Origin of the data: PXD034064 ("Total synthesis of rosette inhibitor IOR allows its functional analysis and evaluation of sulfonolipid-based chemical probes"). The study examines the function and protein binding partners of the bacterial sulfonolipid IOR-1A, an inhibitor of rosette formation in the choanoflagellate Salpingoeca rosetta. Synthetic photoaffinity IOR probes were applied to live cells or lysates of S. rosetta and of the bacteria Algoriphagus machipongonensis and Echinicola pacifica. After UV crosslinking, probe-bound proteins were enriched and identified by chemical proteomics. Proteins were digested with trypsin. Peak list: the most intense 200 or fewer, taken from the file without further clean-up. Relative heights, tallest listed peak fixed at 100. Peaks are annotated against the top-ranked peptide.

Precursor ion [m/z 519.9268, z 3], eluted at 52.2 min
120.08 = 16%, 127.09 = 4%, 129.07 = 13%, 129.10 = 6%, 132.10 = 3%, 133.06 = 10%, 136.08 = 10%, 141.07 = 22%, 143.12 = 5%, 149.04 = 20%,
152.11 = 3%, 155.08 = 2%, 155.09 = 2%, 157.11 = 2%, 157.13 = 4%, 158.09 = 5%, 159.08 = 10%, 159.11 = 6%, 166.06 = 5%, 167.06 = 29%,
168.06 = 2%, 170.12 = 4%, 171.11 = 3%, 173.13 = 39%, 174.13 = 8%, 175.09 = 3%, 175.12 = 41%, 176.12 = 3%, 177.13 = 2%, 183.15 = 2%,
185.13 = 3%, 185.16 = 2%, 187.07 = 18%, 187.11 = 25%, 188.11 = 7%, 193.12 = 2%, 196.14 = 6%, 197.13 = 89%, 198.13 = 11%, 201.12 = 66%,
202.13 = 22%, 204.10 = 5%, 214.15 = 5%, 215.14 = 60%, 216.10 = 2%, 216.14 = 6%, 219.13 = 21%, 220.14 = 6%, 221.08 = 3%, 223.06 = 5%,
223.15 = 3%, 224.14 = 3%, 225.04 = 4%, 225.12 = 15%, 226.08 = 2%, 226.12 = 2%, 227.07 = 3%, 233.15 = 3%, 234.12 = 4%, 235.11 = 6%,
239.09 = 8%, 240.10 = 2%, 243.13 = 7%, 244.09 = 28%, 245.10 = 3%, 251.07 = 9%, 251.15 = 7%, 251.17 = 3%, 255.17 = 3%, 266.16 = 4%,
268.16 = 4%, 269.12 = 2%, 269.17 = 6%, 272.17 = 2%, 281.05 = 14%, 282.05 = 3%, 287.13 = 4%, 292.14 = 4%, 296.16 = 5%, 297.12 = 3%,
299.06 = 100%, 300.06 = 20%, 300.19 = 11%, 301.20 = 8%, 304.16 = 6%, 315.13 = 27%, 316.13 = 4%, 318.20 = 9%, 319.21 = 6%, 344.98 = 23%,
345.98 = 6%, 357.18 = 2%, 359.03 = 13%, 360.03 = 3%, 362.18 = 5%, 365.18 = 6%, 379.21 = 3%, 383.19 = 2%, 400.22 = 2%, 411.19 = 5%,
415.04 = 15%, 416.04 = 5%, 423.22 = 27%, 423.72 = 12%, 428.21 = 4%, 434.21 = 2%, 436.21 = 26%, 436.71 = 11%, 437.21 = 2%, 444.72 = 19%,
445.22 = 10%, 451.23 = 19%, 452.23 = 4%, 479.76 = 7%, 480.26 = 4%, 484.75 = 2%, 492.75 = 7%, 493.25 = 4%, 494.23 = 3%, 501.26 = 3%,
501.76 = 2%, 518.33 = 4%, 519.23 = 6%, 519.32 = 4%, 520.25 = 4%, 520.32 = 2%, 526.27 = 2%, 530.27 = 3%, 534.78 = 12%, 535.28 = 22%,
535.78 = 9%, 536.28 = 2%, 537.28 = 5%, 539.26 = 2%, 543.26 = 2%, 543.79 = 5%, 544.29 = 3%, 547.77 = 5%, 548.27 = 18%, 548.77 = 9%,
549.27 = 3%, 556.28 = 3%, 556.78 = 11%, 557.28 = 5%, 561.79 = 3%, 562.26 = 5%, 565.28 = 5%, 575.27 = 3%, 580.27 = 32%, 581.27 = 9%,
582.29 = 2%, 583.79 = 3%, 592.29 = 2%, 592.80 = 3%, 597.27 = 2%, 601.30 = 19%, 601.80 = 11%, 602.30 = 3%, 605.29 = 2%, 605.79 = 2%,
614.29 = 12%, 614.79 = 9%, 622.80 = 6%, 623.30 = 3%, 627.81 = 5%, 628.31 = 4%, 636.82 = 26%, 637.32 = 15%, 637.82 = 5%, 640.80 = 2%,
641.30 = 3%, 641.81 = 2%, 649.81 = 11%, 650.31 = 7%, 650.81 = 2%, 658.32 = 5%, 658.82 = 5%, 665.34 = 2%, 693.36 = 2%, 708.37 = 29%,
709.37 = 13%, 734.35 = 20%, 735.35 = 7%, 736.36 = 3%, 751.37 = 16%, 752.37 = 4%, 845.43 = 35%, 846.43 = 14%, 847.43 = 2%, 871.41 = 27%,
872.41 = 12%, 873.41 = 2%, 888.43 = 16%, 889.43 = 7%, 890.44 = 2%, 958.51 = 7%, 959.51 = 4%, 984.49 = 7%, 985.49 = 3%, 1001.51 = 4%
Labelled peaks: -
ID: unknown
Observed mass: 1556.759 Da